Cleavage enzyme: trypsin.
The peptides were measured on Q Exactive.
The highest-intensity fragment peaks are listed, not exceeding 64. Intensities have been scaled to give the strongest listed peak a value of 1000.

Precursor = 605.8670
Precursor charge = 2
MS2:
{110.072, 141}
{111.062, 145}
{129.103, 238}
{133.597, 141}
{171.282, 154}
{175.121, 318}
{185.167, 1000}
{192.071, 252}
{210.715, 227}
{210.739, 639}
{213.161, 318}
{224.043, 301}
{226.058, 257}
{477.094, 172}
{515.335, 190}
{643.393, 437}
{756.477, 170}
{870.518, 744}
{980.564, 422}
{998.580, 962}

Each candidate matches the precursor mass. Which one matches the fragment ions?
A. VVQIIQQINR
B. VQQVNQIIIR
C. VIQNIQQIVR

VIQNIQQIVR, choice C. Matched b and y ions: 1 for A, 2 for B and 7 for C.

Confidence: firm
Fragment assignments: 185.167: a(2), 998.580: y(8), 870.518: y(7), 643.393: y(5), 175.121: y(1), 213.161: b(2), 515.335: y(4), 756.477: y(6)